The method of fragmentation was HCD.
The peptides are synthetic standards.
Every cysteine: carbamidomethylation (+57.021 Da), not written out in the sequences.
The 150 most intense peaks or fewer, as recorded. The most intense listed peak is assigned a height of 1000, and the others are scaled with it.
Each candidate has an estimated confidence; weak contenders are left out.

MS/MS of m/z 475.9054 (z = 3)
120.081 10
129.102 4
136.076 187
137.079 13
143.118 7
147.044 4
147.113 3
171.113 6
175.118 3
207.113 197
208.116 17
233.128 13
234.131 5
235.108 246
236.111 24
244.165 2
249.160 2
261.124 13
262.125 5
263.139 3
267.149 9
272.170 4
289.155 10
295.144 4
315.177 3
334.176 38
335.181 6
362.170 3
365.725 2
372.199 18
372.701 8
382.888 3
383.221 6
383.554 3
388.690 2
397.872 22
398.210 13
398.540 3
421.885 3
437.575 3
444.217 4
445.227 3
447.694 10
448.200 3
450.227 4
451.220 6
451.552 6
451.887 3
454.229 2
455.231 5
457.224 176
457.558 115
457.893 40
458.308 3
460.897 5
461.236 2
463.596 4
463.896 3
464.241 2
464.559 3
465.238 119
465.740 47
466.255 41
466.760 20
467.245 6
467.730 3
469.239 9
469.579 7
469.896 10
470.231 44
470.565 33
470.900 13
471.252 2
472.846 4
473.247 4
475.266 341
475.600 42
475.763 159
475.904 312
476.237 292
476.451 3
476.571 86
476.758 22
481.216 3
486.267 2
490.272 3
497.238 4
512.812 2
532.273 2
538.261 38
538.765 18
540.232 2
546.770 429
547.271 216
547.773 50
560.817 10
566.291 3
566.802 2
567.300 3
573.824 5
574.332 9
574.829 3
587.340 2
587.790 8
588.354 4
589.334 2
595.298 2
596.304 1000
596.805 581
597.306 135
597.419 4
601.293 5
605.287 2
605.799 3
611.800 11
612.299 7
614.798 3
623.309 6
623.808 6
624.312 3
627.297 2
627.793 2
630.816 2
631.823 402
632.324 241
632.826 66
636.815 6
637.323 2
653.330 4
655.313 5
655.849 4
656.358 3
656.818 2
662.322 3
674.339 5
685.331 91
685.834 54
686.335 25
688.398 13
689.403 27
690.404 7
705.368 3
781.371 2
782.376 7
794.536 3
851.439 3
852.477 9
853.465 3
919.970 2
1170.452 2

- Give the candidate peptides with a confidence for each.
  YAVYWNRSNPR [near certain, 99%]

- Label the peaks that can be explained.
  175.118 (y1 +R) | 272.170 (y2 +P) | 473.247 (y4 +SN) | 315.177 (y5^2 +R) | 372.199 (y6^2 +N) | 465.238 (y7^2 +W) | 546.770 (y8^2 +Y) | 596.304 (y9^2 +V) | 397.872 (y9^3) | 631.823 (y10^2 +A) | 235.108 (b2 +YA) | 334.176 (b3 +V) | 497.238 (b4 +Y) | 538.261 (y8-NH3^2) | 587.790 (y9-NH3^2) | 623.309 (y10-NH3^2) | 207.113 (a2) | 470.231 (precursor-NH3^3) | 475.904 (precursor^3) | 143.118 (int(AV-CO)) | 171.113 (int(AV)) | 263.139 (int(VY)) | 136.076 (immonium Y) | 137.079 (immonium Y iso1) | 208.116 (a2 iso1) | 236.111 (b2 iso1) | 335.181 (b3 iso1) | 372.701 (y6^2 iso1) | 398.210 (y9^3 iso1) | 465.740 (y7^2 iso1) | 470.565 (precursor-NH3^3 iso1) | 470.900 (precursor-NH3^3 iso2) | 476.237 (precursor^3 iso1) | 476.571 (precursor^3 iso2) | 538.765 (y8-NH3^2 iso1) | 547.271 (y8^2 iso1) | 547.773 (y8^2 iso2) | 596.805 (y9^2 iso1) | 597.306 (y9^2 iso2) | 623.808 (y10-NH3^2 iso1) | 624.312 (y10-NH3^2 iso2) | 632.324 (y10^2 iso1) | 632.826 (y10^2 iso2)